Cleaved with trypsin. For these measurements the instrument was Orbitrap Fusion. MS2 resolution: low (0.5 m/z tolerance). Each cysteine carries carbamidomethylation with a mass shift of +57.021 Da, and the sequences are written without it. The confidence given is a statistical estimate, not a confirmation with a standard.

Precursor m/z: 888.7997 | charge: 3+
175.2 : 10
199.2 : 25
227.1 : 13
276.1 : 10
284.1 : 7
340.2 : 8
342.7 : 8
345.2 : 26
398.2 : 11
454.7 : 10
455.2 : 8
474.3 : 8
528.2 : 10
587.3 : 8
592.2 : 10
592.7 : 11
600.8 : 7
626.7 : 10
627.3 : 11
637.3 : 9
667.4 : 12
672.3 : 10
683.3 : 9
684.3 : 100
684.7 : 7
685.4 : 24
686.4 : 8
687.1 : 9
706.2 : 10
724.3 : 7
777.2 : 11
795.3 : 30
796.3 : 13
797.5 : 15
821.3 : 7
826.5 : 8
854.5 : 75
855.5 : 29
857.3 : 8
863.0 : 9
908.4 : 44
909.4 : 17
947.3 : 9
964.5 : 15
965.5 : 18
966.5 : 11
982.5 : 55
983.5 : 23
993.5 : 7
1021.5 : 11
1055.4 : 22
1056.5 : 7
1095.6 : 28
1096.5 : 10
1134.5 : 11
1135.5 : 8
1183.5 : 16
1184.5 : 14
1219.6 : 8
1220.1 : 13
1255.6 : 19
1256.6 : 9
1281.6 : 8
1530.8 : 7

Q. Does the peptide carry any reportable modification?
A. No.

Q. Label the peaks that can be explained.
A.
175.2: y1
345.2: y3
474.3: y4
587.3: y5
684.3: y6
342.7: y6++
797.5: y7
854.5: y8
982.5: y9
1095.6: y10
1255.6: y11
1530.8: y13
1220.1: y22++
227.1: b2
1021.5: b10
1134.5: b11
1281.6: b12
667.4: y6-NH3
964.5: y9-H2O
965.5: y9-NH3
199.2: a2
993.5: a10
855.5: y8 isotope
966.5: y9-NH3 isotope
983.5: y9 isotope
1096.5: y10 isotope
1256.6: y11 isotope

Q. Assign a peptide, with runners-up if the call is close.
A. LLPADSEHSAIFQCLQGLPLEGLR - firm, 99%

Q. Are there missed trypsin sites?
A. Zero.

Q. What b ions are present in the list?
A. b2, b10, b11 and b12.

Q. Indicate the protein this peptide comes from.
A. 1-deoxy-D-xylulose 5-phosphate reductoisomerase (dxr, Q119E5), residues 164 to 187.